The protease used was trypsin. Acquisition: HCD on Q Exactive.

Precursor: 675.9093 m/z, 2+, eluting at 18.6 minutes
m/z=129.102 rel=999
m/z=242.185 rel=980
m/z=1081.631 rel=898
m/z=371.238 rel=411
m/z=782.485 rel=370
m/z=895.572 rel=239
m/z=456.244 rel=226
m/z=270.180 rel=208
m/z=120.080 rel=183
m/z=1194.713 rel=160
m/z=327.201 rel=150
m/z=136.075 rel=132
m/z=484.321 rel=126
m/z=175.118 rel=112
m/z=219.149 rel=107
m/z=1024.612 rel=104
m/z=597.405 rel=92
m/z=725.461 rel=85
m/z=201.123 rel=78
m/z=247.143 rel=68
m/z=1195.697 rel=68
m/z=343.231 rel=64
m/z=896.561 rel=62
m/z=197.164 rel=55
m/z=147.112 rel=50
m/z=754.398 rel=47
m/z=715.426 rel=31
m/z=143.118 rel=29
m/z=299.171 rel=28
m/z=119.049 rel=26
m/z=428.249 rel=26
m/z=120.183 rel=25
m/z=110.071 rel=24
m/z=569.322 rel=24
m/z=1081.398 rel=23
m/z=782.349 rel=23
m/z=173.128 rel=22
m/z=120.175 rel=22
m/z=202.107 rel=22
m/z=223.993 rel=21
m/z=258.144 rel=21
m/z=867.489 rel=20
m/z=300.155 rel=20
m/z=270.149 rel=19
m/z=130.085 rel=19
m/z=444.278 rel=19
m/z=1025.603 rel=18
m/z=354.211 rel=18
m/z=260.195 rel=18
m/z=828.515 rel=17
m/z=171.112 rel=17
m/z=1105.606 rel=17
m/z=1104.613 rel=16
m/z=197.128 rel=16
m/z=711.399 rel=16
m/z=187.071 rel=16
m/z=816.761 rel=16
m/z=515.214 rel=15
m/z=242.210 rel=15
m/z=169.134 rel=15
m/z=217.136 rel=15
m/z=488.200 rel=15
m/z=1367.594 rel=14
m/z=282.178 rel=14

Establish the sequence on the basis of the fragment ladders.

The precursor at m/z 675.9093, charge 2+, has a neutral mass of 1349.804 Da.

y series, C-terminal end first, starting from the mass of water plus a proton (19.018):
y1 175.118: +156.100 = R
y3 371.238: +196.120 = a gap (could be P + V, in either order)
y4 484.321: +113.083 = L/I
y5 597.405: +113.084 = L/I
y6 725.461: +128.056 = Q
y7 782.485: +57.024 = G
y8 895.572: +113.087 = L/I
y9 1024.612: +129.040 = E
y10 1081.631: +57.019 = G
y11 1194.713: +113.082 = L/I
MH+ - last y ion: 156.10 = V with the terminal +57.02

Reading the b ions from the N-terminus, with a proton (1.007) as the start:
b2 270.180: +269.173 = a gap (could be L/I + R, in either order)
b3 327.201: +57.021 = G
b4 456.244: +129.043 = E
b5 569.322: +113.078 = L/I
b(n) 867.489: +298.167 = a gap that this step does not resolve

The steps fix [Carbamidomethyl]-VLGELGQLL[196.120]R, where a mass stands for residues that they leave open. Any L could be I.

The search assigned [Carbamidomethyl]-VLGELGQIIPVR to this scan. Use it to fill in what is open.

- PV: calculated 196.121, observed 196.120
Whole peptide: calculated 1349.803 Da, measured 1349.804.

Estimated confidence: high
Peak identities: 129.10 = a1 | 143.12 = int LG-CO | 169.13 = int PV-CO | 171.11 = int LG | 175.12 = y1 | 187.07 = int GE | 197.13 = int PV | 242.19 = a2 | 270.18 = b2 | 299.17 = int LGQ | 300.16 = int LGE | 327.20 = b3 | 354.21 = y3-NH3 | 371.24 = y3 | 428.25 = a4 | 456.24 = b4 | 484.32 = y4 | 569.32 = b5 | 597.41 = y5 | 725.46 = y6 | 782.49 = y7 | 867.49 = b8 | 895.57 = y8 | 1024.61 = y9 | 1081.63 = y10 | 1194.71 = y11